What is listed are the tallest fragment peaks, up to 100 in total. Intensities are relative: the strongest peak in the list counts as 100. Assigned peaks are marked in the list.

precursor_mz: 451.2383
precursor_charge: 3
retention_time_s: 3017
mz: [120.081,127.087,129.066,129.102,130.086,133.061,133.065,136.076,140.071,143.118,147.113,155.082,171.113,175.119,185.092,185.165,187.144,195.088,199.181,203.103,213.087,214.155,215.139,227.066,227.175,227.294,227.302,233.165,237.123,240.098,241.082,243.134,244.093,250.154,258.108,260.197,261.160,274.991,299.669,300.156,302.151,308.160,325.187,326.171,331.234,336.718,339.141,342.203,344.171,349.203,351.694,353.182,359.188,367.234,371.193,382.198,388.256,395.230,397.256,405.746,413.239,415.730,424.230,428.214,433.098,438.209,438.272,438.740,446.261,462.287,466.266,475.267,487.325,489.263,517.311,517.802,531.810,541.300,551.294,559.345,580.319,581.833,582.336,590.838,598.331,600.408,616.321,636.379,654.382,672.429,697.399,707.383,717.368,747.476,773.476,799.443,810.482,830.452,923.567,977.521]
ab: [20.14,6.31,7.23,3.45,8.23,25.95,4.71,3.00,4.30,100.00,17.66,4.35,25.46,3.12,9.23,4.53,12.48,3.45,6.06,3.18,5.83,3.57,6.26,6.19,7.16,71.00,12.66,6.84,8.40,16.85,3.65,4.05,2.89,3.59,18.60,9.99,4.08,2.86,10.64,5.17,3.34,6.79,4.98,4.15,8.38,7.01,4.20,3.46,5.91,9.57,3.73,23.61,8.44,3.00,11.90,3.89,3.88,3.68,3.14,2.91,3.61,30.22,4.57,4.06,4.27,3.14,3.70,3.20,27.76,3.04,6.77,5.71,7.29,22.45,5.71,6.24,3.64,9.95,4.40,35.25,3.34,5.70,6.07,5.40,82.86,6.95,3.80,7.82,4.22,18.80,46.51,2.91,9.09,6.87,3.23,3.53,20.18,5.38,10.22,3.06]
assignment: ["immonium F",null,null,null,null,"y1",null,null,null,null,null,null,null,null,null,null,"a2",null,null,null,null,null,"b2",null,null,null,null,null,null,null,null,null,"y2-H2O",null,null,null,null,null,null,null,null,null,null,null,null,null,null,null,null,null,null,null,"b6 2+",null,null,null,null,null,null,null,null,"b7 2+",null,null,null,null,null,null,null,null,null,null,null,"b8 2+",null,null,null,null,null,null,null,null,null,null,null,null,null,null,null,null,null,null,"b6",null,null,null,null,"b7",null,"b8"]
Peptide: TIHDLHLFIEN
P(correct): 0.65
Lower-ranked matches: something else (confidence 0.35)

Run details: organism=Homo sapiens. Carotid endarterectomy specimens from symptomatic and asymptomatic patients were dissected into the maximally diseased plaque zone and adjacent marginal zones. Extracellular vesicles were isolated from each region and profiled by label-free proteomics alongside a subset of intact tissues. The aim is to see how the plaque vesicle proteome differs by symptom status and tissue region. Enzyme: trypsin. Spectra from Orbitrap Exploris 480, fragmentation method HCD.